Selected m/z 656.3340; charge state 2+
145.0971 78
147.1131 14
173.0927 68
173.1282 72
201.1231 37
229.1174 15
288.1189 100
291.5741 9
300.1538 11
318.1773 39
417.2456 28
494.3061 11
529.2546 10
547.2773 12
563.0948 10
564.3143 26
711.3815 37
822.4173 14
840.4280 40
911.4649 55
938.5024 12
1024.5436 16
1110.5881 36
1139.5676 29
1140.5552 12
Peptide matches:
1. TADLAEFFVNGK (secure)
Mods: none
Elemental formula: C60H90N14O19
Monoisotopic mass: 1310.6507 Da
Precursor error: +2.1 ppm
Explained intensity: 77%
Bonds covered: 9 of 11
Residues the ladder does not order: T1-A2, N10-G11
Assignments:
145.0971 78 a2+
147.1131 14 y1+
173.0927 68 b2+
173.1282 72 unassigned
201.1231 37 internal DL-CO
229.1174 15 internal DL
288.1189 100 b3+
291.5741 9 unassigned
300.1538 11 internal ADL
318.1773 39 y3+
417.2456 28 y4+
494.3061 11 unassigned
529.2546 10 unassigned
547.2773 12 unassigned
563.0948 10 unassigned
564.3143 26 y5+
711.3815 37 y6+
822.4173 14 y7-H2O+
840.4280 40 y7+
911.4649 55 y8+
938.5024 12 unassigned
1024.5436 16 y9+
1110.5881 36 unassigned
1139.5676 29 y10+
1140.5552 12 unassigned

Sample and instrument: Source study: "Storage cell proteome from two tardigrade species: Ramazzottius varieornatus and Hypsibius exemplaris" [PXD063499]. Organisms in this study: Ramazzottius varieornatus and Hypsibius exemplaris. Experimental condition: material: storage cells; treatment: starved 48 h. The proteins underwent trypsin digestion. Spectra were acquired by HCD fragmentation; the instrument was Orbitrap Exploris 480.